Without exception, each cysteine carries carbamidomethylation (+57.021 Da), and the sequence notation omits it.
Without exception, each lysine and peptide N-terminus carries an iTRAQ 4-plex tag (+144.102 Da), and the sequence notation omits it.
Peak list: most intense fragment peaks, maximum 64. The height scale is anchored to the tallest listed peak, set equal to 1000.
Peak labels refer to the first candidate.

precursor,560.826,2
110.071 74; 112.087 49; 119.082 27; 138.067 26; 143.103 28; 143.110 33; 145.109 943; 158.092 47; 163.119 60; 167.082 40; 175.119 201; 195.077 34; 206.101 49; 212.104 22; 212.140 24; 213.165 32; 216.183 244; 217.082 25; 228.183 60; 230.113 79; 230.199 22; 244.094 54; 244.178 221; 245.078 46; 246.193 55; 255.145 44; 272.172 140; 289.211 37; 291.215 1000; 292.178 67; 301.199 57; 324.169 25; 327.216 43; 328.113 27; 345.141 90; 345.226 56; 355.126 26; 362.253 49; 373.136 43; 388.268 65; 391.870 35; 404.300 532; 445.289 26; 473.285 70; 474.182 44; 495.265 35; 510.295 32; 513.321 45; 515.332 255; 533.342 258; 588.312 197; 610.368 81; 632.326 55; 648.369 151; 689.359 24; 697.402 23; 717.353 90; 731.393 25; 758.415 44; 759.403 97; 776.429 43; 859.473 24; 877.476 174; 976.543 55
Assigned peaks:
y1 +K 291.215
y2 +L 404.300
y3 +E 533.342
y4 +D 648.369
y5 +Q 776.429
y6 +T 877.476
b1 +V 244.178
b2 +T 345.226
b3 +Q 473.285
b4 +D 588.312
b5 +E 717.353
y3-H2O 515.332
y5-H2O 758.415
y5-NH3 759.403
y6-H2O 859.473
b2-H2O 327.216
a1 216.183
a3 445.289
a5 689.359
internal-TQ-H2O 212.104
internal-DE-CO 217.082
internal-TQ 230.113
internal-QD 244.094
internal-DE 245.078
internal-TQD 345.141
internal-QDE-H2O 355.126
internal-QDE 373.136
internal-TQDE 474.182
whole tag 145.109
Best match: VTQDELK (0.99)
Theoretical neutral mass: 1119.6379 Da | Share of listed intensity explained: 74% | Backbone bonds with an ion: 6 of 6 | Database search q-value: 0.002 | Taxon: Homo sapiens

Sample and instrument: Sample source (organism): Homo sapiens. Quantitative phosphoproteomics comparing a metastatic clone of the colorectal cancer cell line HCT116 with its non-metastatic parent clone. Conditions of this sample: strain: HCT116; material: cells; extract: IMAC phosphopeptide enrichment; itraq mix: metastatic clone (116, 117) and non-metastatic parent clone (114, 115). The protease here was trypsin. Instrument for these spectra: LTQ Orbitrap Velos.